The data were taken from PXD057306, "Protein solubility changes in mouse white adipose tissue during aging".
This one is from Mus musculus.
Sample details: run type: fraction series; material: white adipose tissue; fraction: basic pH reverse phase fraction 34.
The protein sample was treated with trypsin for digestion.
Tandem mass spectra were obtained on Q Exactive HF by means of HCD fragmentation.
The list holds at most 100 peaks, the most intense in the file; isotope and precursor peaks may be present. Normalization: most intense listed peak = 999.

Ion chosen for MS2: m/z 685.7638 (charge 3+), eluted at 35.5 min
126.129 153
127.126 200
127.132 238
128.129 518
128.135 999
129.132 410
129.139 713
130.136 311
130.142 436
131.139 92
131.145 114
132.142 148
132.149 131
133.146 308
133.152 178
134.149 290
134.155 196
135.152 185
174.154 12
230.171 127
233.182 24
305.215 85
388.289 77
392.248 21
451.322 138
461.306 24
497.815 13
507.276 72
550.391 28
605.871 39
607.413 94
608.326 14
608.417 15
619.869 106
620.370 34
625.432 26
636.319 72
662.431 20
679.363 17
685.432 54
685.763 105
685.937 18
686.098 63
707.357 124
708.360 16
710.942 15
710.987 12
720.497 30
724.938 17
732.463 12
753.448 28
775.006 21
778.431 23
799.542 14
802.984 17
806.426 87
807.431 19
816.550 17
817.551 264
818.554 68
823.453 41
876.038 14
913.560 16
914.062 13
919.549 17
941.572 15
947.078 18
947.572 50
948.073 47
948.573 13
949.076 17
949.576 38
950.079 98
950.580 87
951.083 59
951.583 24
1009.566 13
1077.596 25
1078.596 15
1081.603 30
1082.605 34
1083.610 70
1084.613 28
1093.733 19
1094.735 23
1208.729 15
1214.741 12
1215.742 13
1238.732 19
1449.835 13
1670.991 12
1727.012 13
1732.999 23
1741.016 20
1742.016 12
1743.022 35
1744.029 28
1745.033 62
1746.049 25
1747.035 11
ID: [TMTpro]-SDEAVK[TMTpro]PLGVK[TMTpro]
Certainty: 0.99
Mods: a TMTpro tag on the N-terminus, a TMTpro tag on K6 and a TMTpro tag on K11
Theoretical neutral mass: 2054.2557 Da
Precursor error: +6.7 ppm
Intensity explained: 82%
Assigned peaks: tag reporter = 126.129, tag reporter = 127.126, tag reporter = 127.132, tag reporter = 128.129, tag reporter = 128.135, tag reporter = 129.132, tag reporter = 129.139, tag reporter = 130.136, tag reporter = 130.142, tag reporter = 131.139, tag reporter = 131.145, tag reporter = 132.142, tag reporter = 132.149, tag reporter = 133.146, tag reporter = 133.152, tag reporter = 134.149, tag reporter = 134.155, tag reporter = 135.152, whole tag = 305.215, b1 = 392.248, y1 = 451.322, b2 = 507.276, y2 = 550.391, y3 = 607.413, a3 = 608.326, y3 M+1 = 608.417, b6++ = 619.869, b6++ M+1 = 620.370, y6++ = 625.432, b3 = 636.319, a4 = 679.363, prec+++ = 685.763, prec+++ M+1 = 686.098, b4 = 707.357, b4 M+1 = 708.360, y4 = 720.497, b8++ = 724.938, int. EAVK[TMTpro] = 732.463, b9++ = 753.448, y9++ = 775.006, a5 = 778.431, b10++ = 802.984, b5 = 806.426, b5 M+1 = 807.431, y5 = 817.551, y5 M+1 = 818.554, b6 = 1238.732